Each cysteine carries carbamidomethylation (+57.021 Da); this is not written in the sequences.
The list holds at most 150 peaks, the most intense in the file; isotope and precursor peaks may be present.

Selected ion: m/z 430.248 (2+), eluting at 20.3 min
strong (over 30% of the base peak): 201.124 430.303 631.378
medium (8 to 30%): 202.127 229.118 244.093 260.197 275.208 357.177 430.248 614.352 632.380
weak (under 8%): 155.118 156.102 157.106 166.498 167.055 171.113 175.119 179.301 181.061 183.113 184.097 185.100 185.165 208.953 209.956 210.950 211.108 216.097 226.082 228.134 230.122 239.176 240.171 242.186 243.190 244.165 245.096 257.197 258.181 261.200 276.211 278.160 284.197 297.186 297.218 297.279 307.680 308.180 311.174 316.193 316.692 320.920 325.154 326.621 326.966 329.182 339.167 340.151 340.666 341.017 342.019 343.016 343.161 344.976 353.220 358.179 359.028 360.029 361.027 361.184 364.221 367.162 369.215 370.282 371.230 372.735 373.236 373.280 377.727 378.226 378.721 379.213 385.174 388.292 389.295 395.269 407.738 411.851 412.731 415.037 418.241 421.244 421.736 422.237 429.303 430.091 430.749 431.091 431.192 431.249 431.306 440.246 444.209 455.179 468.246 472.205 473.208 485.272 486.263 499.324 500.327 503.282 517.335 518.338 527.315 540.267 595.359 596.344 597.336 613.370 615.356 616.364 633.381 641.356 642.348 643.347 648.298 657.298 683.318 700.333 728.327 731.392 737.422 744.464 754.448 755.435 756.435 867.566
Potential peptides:
1. DINEIKK (prob. 0.99)
Formula: C37H66N10O13 | Calculated mass: 858.4811 Da | Intensity explained: 69% | Bonds covered: 5 of 6 | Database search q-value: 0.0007 | Protein match: 3-dehydroquinate synthase homolog (aq_1922, O67751) | Neutral mass: 858.481 Da
Peak identities:
  275.208 y2
  388.292 y3
  517.335 y4
  631.378 y5
  316.193 y5^2+
  744.464 y6
  372.735 y6^2+
  229.118 b2
  343.161 b3
  472.205 b4
  257.197 y2-H2O
  258.181 y2-NH3
  370.282 y3-H2O
  499.324 y4-H2O
  613.370 y5-H2O
  614.352 y5-NH3
  307.680 y5-NH3^2+
  364.221 y6-NH3^2+
  211.108 b2-H2O
  325.154 b3-H2O
  455.179 b4-NH3
  201.124 a2
  444.209 a4
  421.244 p-H2O^2+
  421.736 p-NH3^2+
  430.248 p^2+
  216.097 int NE-CO
  226.082 int NE-H2O
  228.134 int IN
  242.186 int IK
  244.093 int NE
  339.167 int INE-H2O
  353.220 int EIK-H2O
  357.177 int INE
  371.230 int EIK
  485.272 int NEIK
  202.127 a2 iso1
  230.122 b2 iso1
  243.190 int IK iso1
  245.096 int NE iso1
  276.211 y2 iso1
  308.180 y5-NH3^2+ iso1
  316.692 y5^2+ iso1
  358.179 int INE iso1
  373.236 y6^2+ iso1
  389.295 y3 iso1
  422.237 p-NH3^2+ iso1
  430.749 p^2+ iso1
  431.249 p^2+ iso2
  473.208 b4 iso1
  500.327 y4-H2O iso1
  518.338 y4 iso1
  615.356 y5-NH3 iso1
  616.364 y5-NH3 iso2
  632.380 y5 iso1
  633.381 y5 iso2

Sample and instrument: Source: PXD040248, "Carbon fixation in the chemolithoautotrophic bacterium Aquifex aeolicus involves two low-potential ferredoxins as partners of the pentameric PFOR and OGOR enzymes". The sample was sourced from Aquifex aeolicus. Experimental condition: strain: VF5; material: cells; medium: SME mineral medium with thiosulfate under H2/CO2; time: late exponential phase; extract: total protein extract (5% SDS), S-Trap digestion. The digesting enzyme was trypsin. Spectra were recorded on Q Exactive using HCD fragmentation.